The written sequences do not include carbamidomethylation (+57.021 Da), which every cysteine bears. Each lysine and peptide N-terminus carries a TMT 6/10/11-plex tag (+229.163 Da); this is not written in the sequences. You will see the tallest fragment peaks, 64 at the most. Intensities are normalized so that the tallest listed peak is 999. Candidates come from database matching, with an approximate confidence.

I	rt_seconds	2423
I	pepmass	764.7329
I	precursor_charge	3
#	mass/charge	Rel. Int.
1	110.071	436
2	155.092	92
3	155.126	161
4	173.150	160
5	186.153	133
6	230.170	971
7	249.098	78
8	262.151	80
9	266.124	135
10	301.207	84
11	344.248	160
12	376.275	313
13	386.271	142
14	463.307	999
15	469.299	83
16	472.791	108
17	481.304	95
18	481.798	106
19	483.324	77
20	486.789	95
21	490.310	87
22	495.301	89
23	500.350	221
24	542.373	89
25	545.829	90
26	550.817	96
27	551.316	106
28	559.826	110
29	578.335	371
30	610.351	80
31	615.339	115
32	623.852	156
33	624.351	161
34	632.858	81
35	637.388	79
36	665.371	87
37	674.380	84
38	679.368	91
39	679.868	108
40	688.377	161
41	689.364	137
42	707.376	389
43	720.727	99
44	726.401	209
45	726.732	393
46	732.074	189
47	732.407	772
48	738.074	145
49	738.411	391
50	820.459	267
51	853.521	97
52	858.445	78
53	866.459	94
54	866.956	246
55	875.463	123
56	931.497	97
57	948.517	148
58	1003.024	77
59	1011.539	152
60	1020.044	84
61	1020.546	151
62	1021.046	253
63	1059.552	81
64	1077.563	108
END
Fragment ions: 376.275 is y1 | 463.307 is y2 | 578.335 is y3 | 707.376 is y4 | 820.459 is y5 | 948.517 is y6 | 1077.563 is y7 | 386.271 is b1 | 542.373 is b2 | 689.364 is y4-H2O | 931.497 is y6-NH3 | 1059.552 is y7-H2O | 495.301 is b6-H3PO4 2+ | 623.852 is b8-H3PO4 2+ | 866.459 is b12-H3PO4 2+ | 732.074 is prec-H3PO4 3+ | 110.071 is Imm-H | 230.170 is tag ion | 624.351 is b8-H3PO4 2+ 13C
Matches: {"RRS[+79.9663]LQHQEQLEDSK": 0.99}
Molecular formula: C87[13C]8H161N28[15N]2O33P
Precursor mass error: -0.9 ppm
Bond coverage: 9 of 13
Source protein: Protein PIMREG (PIMREG, Q9BSJ6)
Protein's organism: Homo sapiens
Observed mass: 2291.177 Da

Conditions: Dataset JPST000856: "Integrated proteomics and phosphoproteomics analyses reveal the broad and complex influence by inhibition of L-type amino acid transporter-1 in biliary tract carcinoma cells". The sample was prepared from Homo sapiens. Experimental condition: strain: HuCCT1; material: biliary tract cancer cells; extract: IMAC phosphopeptide enrichment. enzyme=trypsin. Instrument: Q Exactive.